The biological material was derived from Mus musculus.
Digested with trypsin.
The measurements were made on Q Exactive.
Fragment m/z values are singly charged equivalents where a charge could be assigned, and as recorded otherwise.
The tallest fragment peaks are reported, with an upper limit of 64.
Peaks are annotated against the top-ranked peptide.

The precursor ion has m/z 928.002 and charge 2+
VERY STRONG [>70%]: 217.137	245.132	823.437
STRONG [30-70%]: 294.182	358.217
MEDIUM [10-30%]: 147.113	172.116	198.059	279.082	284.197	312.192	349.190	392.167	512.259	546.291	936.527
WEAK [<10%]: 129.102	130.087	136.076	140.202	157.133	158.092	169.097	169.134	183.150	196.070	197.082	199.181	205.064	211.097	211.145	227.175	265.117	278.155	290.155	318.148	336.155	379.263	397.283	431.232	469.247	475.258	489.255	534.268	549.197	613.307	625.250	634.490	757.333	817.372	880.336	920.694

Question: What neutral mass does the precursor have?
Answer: A neutral mass of 1853.989 Da follows from (m/z − 1.00728) × 2.

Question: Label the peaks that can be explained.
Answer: y1-H2O 129.102 | y1-NH3 130.087 | imm. Y 136.076 | y1 147.113 | internal LP-CO 183.150 | internal LL-CO 199.181 | internal M(ox)G 205.064 | internal LP 211.145 | a2 217.137 | internal LL 227.175 | b2 245.132 | internal TY 265.117 | y2 278.155 | internal MM(ox) 279.082 | internal GLL 284.197 | internal PLT-H2O 294.182 | internal PLT 312.192 | internal M(ox)GL 318.148 | internal TYA 336.155 | y3 349.190 | b3 358.217 | internal LMM(ox) 392.167 | internal GLLL 397.283 | internal M(ox)GLL 431.232 | internal PLTY 475.258 | b4 489.255 | y4 512.259 | internal PLTYA 546.291 | y5 613.307 | y7 823.437 | y8 936.527

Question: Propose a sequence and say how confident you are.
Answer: MLLMM(ox)GLLLPLTYAMK, probability 0.98

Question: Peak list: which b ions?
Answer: b2, b3 and b4.

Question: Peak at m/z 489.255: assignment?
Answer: The signal at m/z 489.255 corresponds to b4, namely the first 4 residues (MLLM), charge 1+.